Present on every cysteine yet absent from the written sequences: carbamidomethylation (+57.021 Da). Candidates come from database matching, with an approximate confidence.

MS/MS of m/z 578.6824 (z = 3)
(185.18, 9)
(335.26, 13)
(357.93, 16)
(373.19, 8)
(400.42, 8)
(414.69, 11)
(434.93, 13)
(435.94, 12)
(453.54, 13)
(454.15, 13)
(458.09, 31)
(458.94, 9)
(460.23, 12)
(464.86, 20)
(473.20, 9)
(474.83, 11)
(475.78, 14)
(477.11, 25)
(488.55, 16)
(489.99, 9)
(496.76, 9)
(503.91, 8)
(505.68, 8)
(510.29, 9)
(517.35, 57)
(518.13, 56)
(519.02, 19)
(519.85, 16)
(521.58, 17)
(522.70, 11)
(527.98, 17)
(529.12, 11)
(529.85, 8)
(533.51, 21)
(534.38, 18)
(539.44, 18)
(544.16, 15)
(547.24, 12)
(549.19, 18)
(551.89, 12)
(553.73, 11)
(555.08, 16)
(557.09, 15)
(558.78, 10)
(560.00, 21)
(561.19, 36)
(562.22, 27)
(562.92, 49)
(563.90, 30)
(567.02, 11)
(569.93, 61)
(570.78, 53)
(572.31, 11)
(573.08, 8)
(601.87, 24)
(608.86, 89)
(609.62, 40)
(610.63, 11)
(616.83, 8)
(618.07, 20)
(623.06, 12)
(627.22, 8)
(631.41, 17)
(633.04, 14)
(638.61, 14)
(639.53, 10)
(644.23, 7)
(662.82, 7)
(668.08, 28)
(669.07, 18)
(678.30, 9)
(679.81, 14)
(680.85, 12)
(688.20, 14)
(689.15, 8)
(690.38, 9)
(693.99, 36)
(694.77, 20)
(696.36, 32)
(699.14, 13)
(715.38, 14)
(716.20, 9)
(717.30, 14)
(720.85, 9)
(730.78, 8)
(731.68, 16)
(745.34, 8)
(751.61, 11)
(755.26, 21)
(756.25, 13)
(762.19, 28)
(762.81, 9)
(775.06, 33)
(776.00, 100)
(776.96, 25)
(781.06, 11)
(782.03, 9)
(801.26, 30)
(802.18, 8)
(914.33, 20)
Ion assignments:
m/z 458.09: y4
m/z 458.94: y4 isotope
m/z 517.35: y14^3
m/z 608.86: y11^2
m/z 693.99: y13^2
m/z 775.06: y14^2
Peptide candidates:
#1 ALYGLPPLKLPIPGER [0.95]
PTMs: none; Elemental formula: C83H136N20O20; Calculated monoisotopic mass: 1733.0240 Da; Precursor error: +0.8 ppm; Matched intensity: 14%; Precursor neutral mass: 1733.025 Da

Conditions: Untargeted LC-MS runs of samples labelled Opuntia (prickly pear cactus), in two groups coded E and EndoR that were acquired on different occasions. Protein digestion was performed with trypsin. MS2 fragmentation method: CID. Fragment tolerance: 0.5 m/z.